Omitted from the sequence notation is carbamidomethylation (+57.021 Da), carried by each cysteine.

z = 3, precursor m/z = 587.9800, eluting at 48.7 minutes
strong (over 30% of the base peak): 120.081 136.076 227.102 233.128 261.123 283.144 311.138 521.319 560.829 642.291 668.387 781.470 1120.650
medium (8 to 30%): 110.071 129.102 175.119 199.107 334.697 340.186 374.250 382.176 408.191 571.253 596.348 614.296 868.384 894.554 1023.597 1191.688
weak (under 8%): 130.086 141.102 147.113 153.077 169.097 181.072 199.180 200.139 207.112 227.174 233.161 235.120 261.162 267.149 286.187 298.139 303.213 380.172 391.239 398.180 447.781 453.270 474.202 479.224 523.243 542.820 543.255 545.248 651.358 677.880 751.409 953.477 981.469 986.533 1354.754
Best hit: PYFYAPELLFFAKR
Confidence in the match: strong
Formula: C90H124N18O19
Theoretical neutral mass: 1760.9290 Da
Precursor error: -6.1 ppm
Cleavages seen: 12 of 13
Ions assigned:
  175.119 y1
  303.213 y2
  374.250 y3
  521.319 y4
  261.162 y4++
  668.387 y5
  334.697 y5++
  781.470 y6
  391.239 y6++
  894.554 y7
  447.781 y7++
  1023.597 y8
  1120.650 y9
  560.829 y9++
  1191.688 y10
  596.348 y10++
  1354.754 y11
  677.880 y11++
  751.409 y12++
  261.123 b2
  408.191 b3
  571.253 b4
  642.291 b5
  868.384 b7
  981.469 b8
  286.187 y2-NH3
  651.358 y5-NH3
  233.128 a2
  543.255 a4
  614.296 a5
  953.477 a8
  141.102 int(AP-CO)
  169.097 int(AP)
  199.107 int(PE-CO)
  199.180 int(LL-CO)
  200.139 int(AK)
  227.102 int(PE)
  227.174 int(LL)
  283.144 int(YF-CO)
  298.139 int(APE)
  311.138 int(YF)
  340.186 int(PEL)
  382.176 int(FYA)
  453.270 int(PELL)
  474.202 int(YFY)
  120.081 immonium F
  136.076 immonium Y

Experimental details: In terms of species, the sample is from Homo sapiens. Conditions of this sample: material: urine; clinical group: healthy; extract: protein fraction (ultrafiltration retentate, digested); fraction: fraction 7-9; method: LC-MS/MS, Q Exactive. Fragmentation method: HCD.